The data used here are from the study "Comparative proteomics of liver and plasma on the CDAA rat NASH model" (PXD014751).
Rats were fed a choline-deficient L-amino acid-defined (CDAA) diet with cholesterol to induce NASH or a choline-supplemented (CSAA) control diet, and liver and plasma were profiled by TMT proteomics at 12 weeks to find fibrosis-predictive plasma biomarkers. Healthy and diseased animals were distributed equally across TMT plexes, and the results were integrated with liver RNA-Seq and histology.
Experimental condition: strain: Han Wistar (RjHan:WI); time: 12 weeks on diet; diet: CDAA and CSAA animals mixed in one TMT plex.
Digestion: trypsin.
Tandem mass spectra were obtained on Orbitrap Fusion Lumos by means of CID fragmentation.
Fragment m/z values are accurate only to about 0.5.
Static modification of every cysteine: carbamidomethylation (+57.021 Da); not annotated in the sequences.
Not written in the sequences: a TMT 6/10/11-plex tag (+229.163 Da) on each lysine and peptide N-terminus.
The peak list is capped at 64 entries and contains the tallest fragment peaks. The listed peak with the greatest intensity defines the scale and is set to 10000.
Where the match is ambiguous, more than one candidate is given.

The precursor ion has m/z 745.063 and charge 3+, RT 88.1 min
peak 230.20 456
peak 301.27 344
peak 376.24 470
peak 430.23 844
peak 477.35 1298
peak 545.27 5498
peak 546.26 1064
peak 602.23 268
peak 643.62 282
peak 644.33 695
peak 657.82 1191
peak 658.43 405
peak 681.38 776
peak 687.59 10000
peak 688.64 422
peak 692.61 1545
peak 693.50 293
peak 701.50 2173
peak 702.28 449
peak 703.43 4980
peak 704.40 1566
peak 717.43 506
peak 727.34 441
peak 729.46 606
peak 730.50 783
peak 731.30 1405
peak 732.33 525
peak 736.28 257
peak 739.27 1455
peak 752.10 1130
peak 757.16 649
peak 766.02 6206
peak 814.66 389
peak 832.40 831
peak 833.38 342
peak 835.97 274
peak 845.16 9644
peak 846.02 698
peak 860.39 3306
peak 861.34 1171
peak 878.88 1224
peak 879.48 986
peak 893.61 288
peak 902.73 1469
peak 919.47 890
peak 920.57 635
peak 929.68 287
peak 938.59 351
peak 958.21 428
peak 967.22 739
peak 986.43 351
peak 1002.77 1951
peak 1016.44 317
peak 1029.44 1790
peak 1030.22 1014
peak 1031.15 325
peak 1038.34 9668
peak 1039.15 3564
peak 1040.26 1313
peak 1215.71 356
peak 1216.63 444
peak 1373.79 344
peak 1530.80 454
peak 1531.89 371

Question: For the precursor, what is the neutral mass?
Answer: 2232.167 Da, where the mass equals 3 times (m/z − 1.00728).

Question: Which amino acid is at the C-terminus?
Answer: Lysine, symbol K.

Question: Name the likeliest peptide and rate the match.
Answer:
- AEDGEEPKSEPETK (99%)

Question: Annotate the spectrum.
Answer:
301.27,b1
376.24,y1
430.23,b2
477.35,y2
545.27,b3
546.26,b3 M+1
602.23,b4
657.82,b8 2+
687.59,y8 2+
692.61,b9-H2O 2+
701.50,b9 2+
703.43,y4
704.40,y4 M+1
731.30,b5
732.33,b5 M+1
739.27,parent-H2O 3+
752.10,y9 2+
766.02,b10 2+
814.66,b11 2+
832.40,y5 or a6
835.97,y11-H2O 2+
845.16,y11 2+
860.39,b6
861.34,b6 M+1
878.88,b12 2+
893.61,y12-H2O 2+
902.73,y12 2+
919.47,y6
929.68,b13 2+
967.22,y13 2+
1373.79,y8
1530.80,b10
1531.89,b10 M+1

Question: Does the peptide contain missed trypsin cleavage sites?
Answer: Cleavage did not occur after K8; the total is 1.

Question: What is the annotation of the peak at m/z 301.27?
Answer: For m/z 301.27, the assignment is b1: the first residue (A), charge 1+.

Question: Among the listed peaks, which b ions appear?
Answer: b1, b2, b3, b4, b5, b6, b8, b9, b10, b11, b12 and b13.